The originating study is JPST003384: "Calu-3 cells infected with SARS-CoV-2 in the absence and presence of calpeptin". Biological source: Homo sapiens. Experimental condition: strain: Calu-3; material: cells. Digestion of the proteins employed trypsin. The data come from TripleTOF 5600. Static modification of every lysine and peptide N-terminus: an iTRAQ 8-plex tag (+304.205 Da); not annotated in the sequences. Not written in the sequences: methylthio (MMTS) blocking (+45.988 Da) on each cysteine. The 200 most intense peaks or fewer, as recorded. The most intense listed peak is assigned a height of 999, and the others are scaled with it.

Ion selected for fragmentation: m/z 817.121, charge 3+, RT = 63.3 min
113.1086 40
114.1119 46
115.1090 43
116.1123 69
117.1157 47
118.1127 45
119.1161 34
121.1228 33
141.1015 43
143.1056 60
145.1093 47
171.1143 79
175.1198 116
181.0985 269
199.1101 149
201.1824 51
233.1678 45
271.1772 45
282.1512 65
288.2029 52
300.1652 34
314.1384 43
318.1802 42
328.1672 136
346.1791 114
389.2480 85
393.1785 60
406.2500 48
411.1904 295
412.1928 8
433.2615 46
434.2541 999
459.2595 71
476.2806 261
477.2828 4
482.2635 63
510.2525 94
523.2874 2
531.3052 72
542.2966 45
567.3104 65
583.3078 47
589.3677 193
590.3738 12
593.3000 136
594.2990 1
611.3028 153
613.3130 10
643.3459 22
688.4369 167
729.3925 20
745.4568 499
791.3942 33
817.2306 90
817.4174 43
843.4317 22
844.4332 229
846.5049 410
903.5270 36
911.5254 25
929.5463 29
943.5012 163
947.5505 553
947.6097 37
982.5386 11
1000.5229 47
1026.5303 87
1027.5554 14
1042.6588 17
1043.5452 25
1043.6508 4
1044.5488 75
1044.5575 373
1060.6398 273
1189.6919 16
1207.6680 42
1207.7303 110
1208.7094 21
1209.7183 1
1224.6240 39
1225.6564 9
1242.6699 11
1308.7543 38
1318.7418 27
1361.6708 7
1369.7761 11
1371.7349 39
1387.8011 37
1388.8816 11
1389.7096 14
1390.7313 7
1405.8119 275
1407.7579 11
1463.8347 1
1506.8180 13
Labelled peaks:
175.1198: y1 +R
288.2029: y2 +L
389.2480: y3 +T
476.2806: y4 +S
589.3677: y5 +L
688.4369: y6 +V
745.4568: y7 +G
846.5049: y8 +T
947.5505: y9 +T
1060.6398: y10 +L
1308.7543: y12 +TF
1405.8119: y13 +P
434.2541: b1 +E
531.3052: b2 +P
844.4332: b5 +PTD
943.5012: b6 +V
1044.5488: b7 +T
1242.6699: b9 +PT
1389.7096: b10 +F
271.1772: y2-NH3
459.2595: y4-NH3
929.5463: y9-H2O
1189.6919: y11-H2O
1387.8011: y13-H2O
1026.5303: b7-H2O
1224.6240: b9-H2O
411.1904: internal PPTD
510.2525: internal PPTDV
611.3028: internal PPTDVT
113.1086: tag reporter
114.1119: tag reporter
115.1090: tag reporter
116.1123: tag reporter
117.1157: tag reporter
118.1127: tag reporter
119.1161: tag reporter
121.1228: tag reporter
412.1928: internal PPTD M+1
477.2828: y4 M+1
590.3738: y5 M+1
ID: EPPTDVTPTFLTTGVLSTLR
Est. probability: 99%
Chemical formula: C103[13C]7H181N26[15N]O35
Bonds covered: 17 of 19
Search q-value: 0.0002
Order not fixed by the main ion series: P3-D5